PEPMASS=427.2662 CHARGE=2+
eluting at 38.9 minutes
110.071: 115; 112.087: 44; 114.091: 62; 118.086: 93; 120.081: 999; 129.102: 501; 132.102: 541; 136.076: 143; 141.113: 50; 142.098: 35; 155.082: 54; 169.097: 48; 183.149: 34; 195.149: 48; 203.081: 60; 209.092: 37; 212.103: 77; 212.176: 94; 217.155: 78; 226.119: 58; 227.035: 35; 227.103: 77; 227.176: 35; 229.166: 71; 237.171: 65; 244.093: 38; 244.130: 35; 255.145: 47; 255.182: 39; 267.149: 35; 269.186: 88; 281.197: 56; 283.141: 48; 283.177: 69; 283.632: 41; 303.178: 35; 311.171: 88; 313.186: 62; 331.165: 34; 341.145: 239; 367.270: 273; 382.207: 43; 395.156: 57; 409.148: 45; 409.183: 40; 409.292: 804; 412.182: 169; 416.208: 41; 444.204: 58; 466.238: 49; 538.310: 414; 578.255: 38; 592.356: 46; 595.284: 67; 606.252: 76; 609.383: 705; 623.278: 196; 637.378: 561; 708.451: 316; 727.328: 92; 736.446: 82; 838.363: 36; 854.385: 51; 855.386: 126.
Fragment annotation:
| m/z | ion |
|---|---|
| 118.086 | y1 |
| 217.155 | y2 |
| 155.082 | b2 |
| 226.119 | b3 |
| 283.141 | b4 |
| 382.207 | b5 |
| 538.310 | b6 |
| 637.378 | b7 |
| 736.446 | b8 |
| 255.145 | a4 |
| 609.383 | a7 |
| 708.451 | a8 |
| 112.087 | immonium R-NH3 |
Leading candidate: PGAGVRVVV
Assignment confidence: 55%
Runners-up: PGQRVVVV 35%; RPAGVGVVV 5%
Different peptides fit this precursor.
Observed mass: 852.518 Da

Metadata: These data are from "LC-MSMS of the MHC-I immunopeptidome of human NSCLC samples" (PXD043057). In terms of species, the sample is from Homo sapiens. The workflow contained no protease digestion step. The instrument was orbitrap.